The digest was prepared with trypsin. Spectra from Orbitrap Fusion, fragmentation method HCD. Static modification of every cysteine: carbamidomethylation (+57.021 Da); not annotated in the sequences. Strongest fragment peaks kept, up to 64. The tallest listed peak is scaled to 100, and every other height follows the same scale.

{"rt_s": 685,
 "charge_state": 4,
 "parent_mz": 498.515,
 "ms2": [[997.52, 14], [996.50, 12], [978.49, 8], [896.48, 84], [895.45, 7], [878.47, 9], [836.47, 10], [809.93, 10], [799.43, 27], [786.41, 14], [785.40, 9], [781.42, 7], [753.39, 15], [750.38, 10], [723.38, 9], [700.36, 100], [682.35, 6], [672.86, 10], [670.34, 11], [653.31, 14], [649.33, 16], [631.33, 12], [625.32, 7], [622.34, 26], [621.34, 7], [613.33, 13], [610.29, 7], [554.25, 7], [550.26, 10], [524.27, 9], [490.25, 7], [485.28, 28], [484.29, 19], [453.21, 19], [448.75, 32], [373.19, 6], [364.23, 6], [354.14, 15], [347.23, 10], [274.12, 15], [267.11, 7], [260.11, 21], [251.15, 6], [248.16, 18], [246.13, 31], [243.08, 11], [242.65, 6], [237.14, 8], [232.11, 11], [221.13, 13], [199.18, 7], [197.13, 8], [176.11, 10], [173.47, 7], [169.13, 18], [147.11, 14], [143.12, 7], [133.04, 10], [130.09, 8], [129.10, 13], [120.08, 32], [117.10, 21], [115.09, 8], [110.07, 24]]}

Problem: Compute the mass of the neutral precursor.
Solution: 1990.031 Da, found by subtracting 1.00728 from the m/z and multiplying the difference by 4.

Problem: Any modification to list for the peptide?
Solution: Yes: a diglycine remnant of ubiquitin on K7.

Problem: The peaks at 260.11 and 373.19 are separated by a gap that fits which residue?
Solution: The residue mass of leucine or isoleucine (L/I) is 113.08, which matches the gap of 113.08.

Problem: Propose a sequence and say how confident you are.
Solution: VCLLHEK[GG]TPVSEHVTK
P(correct): 0.99

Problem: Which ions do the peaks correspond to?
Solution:
110.07: imm. H
129.10: y1-H2O
130.09: y1-NH3
133.04: imm. C(cam)
147.11: y1
169.13: internal PV-CO
197.13: internal PV
232.11: a2
237.14: internal HV
242.65: y4++
246.13: internal CL-CO
248.16: y2
251.15: internal LH
260.11: b2
267.11: internal HE
274.12: internal CL
347.23: y3
354.14: internal SEH
364.23: internal LLH
373.19: b3
448.75: y8++
453.21: internal VSEH
484.29: y4
524.27: internal CLLH
550.26: internal PVSEH
610.29: internal HEK[GG]T
613.33: y5
631.33: y15+++
649.33: internal PVSEHV
682.35: y6-H2O
700.36: y6
753.39: y12++
781.42: y7-H2O
799.43: y7
809.93: y13++
878.47: y8-H2O
896.48: y8